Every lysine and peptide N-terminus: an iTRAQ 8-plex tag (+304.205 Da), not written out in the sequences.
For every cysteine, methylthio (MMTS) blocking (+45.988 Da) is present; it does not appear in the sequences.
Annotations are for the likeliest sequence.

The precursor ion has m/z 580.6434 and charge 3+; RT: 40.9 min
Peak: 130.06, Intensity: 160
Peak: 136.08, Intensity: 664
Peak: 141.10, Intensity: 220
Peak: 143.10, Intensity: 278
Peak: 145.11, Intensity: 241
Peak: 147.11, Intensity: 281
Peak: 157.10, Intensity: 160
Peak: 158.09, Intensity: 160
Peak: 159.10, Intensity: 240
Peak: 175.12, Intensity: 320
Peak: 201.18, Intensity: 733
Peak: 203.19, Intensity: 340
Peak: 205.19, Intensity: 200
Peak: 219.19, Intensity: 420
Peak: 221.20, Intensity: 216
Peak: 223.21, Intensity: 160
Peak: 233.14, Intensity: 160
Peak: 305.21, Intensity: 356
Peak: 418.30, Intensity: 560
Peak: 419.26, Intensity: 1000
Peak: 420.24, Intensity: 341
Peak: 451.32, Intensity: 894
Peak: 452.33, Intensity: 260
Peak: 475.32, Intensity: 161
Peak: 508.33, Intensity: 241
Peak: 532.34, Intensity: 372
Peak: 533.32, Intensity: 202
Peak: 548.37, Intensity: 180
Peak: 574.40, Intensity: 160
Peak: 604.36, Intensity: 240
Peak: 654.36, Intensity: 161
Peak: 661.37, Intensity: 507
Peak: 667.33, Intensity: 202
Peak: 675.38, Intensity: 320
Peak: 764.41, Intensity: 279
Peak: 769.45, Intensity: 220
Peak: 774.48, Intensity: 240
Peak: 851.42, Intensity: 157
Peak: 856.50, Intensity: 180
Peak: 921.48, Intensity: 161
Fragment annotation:
mz,ion
136.08,immonium Y
158.09,y1-NH3
175.12,y1
305.21,intact tag
419.26,b1
532.34,b2
661.37,b3
667.33,y5
774.48,b4
851.42,y7
Candidates, best first:
  NIEIDSPYEISR (99%)
Modified residues: only the fixed ones
Chemical formula: C69[13C]7H122N19[15N]O26
Monoisotopic mass: 1738.9044 Da
Precursor error: +2.3 ppm
Intensity explained: 32%
Cleavages seen: 7 of 11
Protein match: Dolichyl-diphosphooligosaccharide--protein glycosyltransferase subunit 1 (RPN1, P04843)
Residues: 380-391
Observed mass: 1738.908 Da
Residues the ladder does not order: S6-P7, Y8-S11

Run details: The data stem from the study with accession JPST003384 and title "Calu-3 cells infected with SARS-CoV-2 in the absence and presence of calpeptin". Sample source (organism): Homo sapiens. Protein digestion was performed with trypsin. These spectra were measured on TripleTOF 5600.